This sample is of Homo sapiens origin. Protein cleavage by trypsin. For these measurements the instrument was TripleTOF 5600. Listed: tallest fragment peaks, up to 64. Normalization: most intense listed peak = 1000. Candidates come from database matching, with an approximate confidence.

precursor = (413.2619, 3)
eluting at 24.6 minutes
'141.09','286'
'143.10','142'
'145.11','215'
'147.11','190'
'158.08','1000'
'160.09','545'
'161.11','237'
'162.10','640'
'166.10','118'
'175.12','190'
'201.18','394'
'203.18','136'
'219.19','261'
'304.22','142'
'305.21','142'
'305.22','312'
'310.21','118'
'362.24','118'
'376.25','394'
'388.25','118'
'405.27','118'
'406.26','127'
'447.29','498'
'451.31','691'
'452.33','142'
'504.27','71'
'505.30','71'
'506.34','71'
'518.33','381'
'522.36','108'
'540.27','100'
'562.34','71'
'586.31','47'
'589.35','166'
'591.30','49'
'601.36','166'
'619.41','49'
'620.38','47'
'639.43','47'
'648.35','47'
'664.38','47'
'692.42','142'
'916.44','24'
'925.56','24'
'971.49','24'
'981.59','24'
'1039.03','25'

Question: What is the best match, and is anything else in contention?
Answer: (+304.21)-AAATPAK(+304.21), firm, 99%

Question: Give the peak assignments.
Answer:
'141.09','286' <n/a>
'143.10','142' <n/a>
'145.11','215' <n/a>
'147.11','190' <n/a>
'158.08','1000' <n/a>
'160.09','545' <n/a>
'161.11','237' <n/a>
'162.10','640' <n/a>
'166.10','118' <n/a>
'175.12','190' <n/a>
'201.18','394' <n/a>
'203.18','136' <n/a>
'219.19','261' <n/a>
'304.22','142' <n/a>
'305.21','142' <n/a>
'305.22','312' <intact tag>
'310.21','118' <y3^2>
'362.24','118' <n/a>
'376.25','394' <b1>
'388.25','118' <n/a>
'405.27','118' <n/a>
'406.26','127' <n/a>
'447.29','498' <b2>
'451.31','691' <y1>
'452.33','142' <n/a>
'504.27','71' <n/a>
'505.30','71' <n/a>
'506.34','71' <n/a>
'518.33','381' <b3>
'522.36','108' <y2>
'540.27','100' <n/a>
'562.34','71' <n/a>
'586.31','47' <n/a>
'589.35','166' <n/a>
'591.30','49' <n/a>
'601.36','166' <b4-H2O>
'619.41','49' <y3>
'620.38','47' <n/a>
'639.43','47' <n/a>
'648.35','47' <n/a>
'664.38','47' <n/a>
'692.42','142' <n/a>
'916.44','24' <n/a>
'925.56','24' <n/a>
'971.49','24' <n/a>
'981.59','24' <n/a>
'1039.03','25' <n/a>